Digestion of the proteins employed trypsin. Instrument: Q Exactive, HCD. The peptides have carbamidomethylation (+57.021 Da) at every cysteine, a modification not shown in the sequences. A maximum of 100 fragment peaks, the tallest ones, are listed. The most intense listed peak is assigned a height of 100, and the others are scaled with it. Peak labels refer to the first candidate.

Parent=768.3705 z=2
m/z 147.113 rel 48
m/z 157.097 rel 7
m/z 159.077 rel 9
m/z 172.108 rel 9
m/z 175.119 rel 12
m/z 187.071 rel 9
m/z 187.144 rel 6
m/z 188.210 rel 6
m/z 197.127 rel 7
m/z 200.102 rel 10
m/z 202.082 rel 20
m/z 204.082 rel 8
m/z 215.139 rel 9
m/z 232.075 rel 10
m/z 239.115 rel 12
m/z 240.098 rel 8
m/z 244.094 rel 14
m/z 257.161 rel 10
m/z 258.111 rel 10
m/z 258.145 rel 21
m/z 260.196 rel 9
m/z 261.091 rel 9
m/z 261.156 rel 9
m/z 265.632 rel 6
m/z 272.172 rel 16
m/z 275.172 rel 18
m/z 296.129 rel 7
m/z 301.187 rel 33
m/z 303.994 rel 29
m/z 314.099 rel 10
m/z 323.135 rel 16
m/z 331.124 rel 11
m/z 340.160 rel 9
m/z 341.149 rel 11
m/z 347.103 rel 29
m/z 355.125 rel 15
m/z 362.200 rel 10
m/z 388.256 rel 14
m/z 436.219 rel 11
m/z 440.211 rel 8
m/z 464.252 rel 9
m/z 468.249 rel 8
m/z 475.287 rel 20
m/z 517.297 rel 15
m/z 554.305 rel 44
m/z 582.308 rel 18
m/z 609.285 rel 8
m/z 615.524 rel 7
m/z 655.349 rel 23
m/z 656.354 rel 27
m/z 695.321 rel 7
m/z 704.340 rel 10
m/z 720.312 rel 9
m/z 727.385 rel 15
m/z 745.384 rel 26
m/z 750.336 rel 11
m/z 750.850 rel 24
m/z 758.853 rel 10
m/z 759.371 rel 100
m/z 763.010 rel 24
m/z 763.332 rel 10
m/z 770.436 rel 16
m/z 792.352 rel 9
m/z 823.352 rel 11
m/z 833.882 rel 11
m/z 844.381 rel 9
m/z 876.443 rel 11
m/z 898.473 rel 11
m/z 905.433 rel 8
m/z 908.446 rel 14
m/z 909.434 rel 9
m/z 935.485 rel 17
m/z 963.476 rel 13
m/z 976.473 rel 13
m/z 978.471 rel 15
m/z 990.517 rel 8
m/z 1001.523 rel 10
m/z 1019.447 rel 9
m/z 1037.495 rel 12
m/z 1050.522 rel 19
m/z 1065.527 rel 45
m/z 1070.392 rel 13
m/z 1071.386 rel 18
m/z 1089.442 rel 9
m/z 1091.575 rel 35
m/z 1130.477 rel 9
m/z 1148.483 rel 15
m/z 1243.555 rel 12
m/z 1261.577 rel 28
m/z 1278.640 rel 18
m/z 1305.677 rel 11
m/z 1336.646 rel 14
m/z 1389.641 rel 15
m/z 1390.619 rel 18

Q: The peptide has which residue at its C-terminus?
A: Lysine [K].

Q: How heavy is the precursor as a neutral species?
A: Subtract 1.00728 from the m/z and multiply the result by 2: 1534.726 Da.

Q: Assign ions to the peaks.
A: 147.113 [y1 +K] | 275.172 [y2 +Q] | 388.256 [y3 +L] | 517.297 [y4 +E] | 935.485 [y7 +FRD] | 468.249 [y7²⁺] | 1050.522 [y8 +D] | 582.308 [y9²⁺ +L] | 1278.640 [y10 +D] | 258.111 [b2 +EQ] | 1019.447 [b8] | 1148.483 [b9 +E] | 1261.577 [b10 +L] | 1389.641 [b11 +Q] | 695.321 [b11²⁺] | 257.161 [y2-H2O] | 258.145 [y2-NH3] | 240.098 [b2-H2O] | 355.125 [b3-H2O] | 1130.477 [b9-H2O] | 1243.555 [b10-H2O] | 759.371 [precursor-H2O²⁺]

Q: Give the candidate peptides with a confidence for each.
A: EQDLDFRDELQK
Est. probability: 99%

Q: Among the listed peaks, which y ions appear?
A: y1, y2, y3, y4, y7, y8, y9 and y10.

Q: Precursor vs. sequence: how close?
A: The m/z calculates to 768.3705, so the error is +0.1 ppm.

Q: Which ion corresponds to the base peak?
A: The ion observed at m/z 759.371 is precursor-H2O²⁺. It represents the whole peptide after loss of water.

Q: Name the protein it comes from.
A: TRAF3 interacting protein 3 (TRAF3IP3, F6RMH4), residues 575 to 586.